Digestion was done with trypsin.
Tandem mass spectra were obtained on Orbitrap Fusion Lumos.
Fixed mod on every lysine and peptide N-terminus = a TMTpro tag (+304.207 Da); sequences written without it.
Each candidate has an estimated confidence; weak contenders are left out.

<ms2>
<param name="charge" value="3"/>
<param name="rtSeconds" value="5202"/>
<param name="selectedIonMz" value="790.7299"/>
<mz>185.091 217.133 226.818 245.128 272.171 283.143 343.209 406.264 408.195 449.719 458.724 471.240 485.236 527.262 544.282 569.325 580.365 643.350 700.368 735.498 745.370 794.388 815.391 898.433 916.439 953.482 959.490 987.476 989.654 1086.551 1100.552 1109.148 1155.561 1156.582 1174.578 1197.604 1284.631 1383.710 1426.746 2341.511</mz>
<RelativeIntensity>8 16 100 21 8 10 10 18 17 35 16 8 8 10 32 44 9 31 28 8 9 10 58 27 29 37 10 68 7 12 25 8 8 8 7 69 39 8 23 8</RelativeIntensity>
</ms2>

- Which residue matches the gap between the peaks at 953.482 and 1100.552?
  With a residue mass of 147.068, phenylalanine (F) matches the gap of 147.070.

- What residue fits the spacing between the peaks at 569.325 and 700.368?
  Measured gap 131.043 versus residue mass 131.040: a match to methionine (M).

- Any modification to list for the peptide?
  No modifications to list.

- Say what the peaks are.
  185.091: int. SP | 217.133: int. PF-CO | 245.128: int. PF | 272.171: y2 | 343.209: y3 | 406.264: b1 | 527.262: y5-NH3 | 544.282: y5 | 569.325: b2 | 643.350: y6 | 700.368: b3 | 815.391: b4 | 898.433: b5-H2O | 916.439: b5 | 953.482: y8 | 987.476: b6 | 1086.551: b7 | 1100.552: y9 | 1155.561: b8-H2O | 1197.604: y10 | 1284.631: y11 | 1383.710: y12

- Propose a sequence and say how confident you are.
  TYMDTAVSPFYFVSNAPR
Match probability: 0.99